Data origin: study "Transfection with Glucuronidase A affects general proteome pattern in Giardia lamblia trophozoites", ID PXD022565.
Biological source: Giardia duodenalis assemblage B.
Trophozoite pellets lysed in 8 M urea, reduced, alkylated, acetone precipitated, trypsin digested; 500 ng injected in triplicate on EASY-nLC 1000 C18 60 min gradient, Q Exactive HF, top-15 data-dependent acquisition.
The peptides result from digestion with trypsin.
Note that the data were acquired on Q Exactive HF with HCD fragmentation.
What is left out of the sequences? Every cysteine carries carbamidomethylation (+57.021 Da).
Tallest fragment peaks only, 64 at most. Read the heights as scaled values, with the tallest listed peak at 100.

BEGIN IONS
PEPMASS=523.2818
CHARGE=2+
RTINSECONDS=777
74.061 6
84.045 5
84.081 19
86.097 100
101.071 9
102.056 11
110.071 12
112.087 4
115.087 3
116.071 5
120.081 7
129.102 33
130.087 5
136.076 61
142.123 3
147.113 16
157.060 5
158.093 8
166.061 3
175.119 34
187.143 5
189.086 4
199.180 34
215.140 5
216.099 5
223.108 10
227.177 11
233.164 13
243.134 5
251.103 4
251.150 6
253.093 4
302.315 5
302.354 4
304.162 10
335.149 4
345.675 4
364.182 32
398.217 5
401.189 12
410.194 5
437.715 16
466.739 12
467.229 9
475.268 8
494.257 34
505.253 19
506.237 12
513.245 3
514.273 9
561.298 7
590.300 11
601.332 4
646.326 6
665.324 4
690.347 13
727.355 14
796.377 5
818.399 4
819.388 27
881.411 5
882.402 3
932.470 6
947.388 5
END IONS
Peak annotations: 86.097 = imm(L/I) | 199.180 = a2 | 175.119 = y1 | 819.388 = y6 | 84.081 = imm(K-NH3) | 690.347 = y5 | 466.739 = y7²⁺ | 401.189 = y6-H2O²⁺ | 102.056 = imm(E) | 227.177 = b2 | 304.162 = y2 | 514.273 = p-H2O²⁺ | 158.093 = y1-NH3 | 561.298 = y4 | 932.470 = y7 | 410.194 = y6²⁺ | 84.045 = imm(E-H2O) | 112.087 = imm(R-NH3) | 345.675 = y5²⁺
Plausible peptides:
* ILEEKEER: 99%
Intensity explained: 43%; From protein: peptidylprolyl isomerase (QR46_4309, A0A132NNP9); Residues: 249-256; Species: Giardia duodenalis; Neutral mass: 1044.549 Da